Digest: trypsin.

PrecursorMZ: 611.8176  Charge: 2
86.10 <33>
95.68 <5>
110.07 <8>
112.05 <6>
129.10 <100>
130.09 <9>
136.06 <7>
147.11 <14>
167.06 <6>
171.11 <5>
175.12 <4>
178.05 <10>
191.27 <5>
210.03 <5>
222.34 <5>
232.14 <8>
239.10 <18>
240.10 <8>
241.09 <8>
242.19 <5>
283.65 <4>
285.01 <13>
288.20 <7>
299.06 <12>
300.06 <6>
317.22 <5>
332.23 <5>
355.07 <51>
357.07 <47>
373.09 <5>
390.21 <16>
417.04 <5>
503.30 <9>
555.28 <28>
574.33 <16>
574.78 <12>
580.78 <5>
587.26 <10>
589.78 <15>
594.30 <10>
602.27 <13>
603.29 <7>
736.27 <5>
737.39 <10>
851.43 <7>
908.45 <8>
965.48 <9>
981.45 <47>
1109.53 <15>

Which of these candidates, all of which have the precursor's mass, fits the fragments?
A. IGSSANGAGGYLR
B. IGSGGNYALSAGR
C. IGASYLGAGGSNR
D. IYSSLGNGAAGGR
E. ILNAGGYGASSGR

B, which is IGSGGNYALSAGR.

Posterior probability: 0.90
Peak assignments:
86.10 → Imm-L/I
171.11 → b2
175.12 → y1
232.14 → y2
390.21 → y4
503.30 → y5
555.28 → y12++
574.33 → y6
603.29 → precursor-NH3++
737.39 → y7
851.43 → y8
908.45 → y9
965.48 → y10
1109.53 → y12